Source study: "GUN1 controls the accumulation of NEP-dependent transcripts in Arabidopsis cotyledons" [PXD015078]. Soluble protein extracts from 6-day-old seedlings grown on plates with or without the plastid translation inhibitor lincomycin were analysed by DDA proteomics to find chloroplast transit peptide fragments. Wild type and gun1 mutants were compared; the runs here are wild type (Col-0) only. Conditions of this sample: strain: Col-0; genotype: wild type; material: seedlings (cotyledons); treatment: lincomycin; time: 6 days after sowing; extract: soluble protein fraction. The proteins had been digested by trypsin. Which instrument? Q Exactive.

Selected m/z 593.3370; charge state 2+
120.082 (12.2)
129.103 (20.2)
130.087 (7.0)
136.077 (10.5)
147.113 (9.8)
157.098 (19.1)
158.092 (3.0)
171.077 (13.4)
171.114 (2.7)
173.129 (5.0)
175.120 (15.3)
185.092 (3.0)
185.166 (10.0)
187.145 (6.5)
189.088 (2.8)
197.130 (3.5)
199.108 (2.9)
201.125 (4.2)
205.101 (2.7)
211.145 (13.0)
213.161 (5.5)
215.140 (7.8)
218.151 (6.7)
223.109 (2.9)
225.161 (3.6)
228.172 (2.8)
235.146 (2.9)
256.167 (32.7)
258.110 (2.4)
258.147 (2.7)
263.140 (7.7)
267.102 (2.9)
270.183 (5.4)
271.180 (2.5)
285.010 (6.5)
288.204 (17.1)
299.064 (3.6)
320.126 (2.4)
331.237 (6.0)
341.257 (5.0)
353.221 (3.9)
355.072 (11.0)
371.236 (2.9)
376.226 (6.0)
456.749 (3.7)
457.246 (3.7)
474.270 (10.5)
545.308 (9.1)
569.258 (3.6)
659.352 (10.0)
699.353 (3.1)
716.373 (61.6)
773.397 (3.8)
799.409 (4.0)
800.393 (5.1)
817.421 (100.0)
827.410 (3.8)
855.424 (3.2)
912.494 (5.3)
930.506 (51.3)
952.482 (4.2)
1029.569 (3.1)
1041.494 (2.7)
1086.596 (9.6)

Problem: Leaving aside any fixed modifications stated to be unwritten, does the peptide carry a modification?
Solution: No reportable modification.

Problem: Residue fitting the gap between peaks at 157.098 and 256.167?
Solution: The gap amounts to 99.069; the matching residue is valine (V) at residue mass 99.068.

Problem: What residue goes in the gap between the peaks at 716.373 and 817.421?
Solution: The gap comes to 101.048. The residue that fits is threonine (T), residue mass 101.048.

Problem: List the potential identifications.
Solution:
  VGVLTGNAGEIR (confidence 99%)

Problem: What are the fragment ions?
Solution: 129.103 a2+, 157.098 b2+, 158.092 y1-NH3+, 175.120 y1+, 185.166 int(VL-CO), 187.145 int(LT-CO), 197.130 int(LT-H2O), 213.161 int(VL), 215.140 int(LT), 228.172 a3+, 256.167 b3+, 258.110 int(AGE), 270.183 int(GVL), 271.180 y2-NH3+, 288.204 y2+, 456.749 y9-H2O++, 457.246 y4-NH3+, 474.270 y4+, 545.308 y5+, 659.352 y6+, 699.353 y7-NH3+, 716.373 y7+, 799.409 y8-H2O+, 800.393 y8-NH3+, 817.421 y8+, 912.494 y9-H2O+, 930.506 y9+, 1029.569 y10+, 1086.596 y11+

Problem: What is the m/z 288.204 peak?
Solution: The peak at m/z 288.204 belongs to y2+, i.e. the last 2 residues (IR), charge 1+.

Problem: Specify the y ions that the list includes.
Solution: y1, y2, y4, y5, y6, y7, y8, y9, y10 and y11.

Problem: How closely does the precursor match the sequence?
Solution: From the calculated m/z, 593.3329, an error of +6.8 ppm follows.